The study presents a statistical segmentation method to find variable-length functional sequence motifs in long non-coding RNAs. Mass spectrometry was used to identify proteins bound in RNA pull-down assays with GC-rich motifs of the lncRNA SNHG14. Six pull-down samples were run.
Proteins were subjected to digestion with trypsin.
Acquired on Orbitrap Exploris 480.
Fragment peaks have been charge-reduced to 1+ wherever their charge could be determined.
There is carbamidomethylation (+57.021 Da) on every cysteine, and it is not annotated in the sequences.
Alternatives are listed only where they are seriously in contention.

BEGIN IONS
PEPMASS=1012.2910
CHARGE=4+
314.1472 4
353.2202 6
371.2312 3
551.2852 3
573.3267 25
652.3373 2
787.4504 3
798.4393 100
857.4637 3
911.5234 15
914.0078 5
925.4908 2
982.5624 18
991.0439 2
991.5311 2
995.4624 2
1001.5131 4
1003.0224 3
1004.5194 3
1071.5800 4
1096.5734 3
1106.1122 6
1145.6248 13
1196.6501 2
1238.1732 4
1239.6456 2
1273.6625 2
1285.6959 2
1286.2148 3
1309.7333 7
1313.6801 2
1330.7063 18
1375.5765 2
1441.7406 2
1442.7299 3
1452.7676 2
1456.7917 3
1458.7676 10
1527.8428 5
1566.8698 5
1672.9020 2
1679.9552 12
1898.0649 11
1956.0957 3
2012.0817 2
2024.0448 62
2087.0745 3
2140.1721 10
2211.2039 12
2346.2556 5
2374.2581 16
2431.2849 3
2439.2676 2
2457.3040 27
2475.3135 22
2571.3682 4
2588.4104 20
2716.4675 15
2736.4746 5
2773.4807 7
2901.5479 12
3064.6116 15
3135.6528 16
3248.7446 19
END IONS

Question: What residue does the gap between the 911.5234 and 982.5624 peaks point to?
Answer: That is a gap of 71.0390, so it matches alanine (A) (residue mass 71.0371).

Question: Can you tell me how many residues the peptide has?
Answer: 38 residues long.

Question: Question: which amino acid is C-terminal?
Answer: Lysine, K.

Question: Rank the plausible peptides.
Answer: GVTIPYRPKPSSSPVIFAGGQAYTIQGQYAIPQPDLTK (prob. 0.99)

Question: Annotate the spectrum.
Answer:
573.3267 y5
798.4393 y7
911.5234 y8
982.5624 y9
1145.6248 y10
1330.7063 y12
1458.7676 y13
1672.9020 y15
371.2312 b4
787.4504 b7
1566.8698 b15
1679.9552 b16
914.0078 b17++
1898.0649 b18
2140.1721 b21
2211.2039 b22
1106.1122 b22++
2374.2581 b23
2475.3135 b24
1238.1732 b24++
2588.4104 b25
2716.4675 b26
2773.4807 b27
2901.5479 b28
3064.6116 b29
3135.6528 b30
3248.7446 b31
1313.6801 y12-NH3
1441.7406 y13-NH3
353.2202 b4-H2O
2457.3040 b24-H2O
2571.3682 b25-NH3
1285.6959 b25-H2O++
314.1472 int(QGQ)
551.2852 int(PQPDL)
652.3373 int(PQPDLT)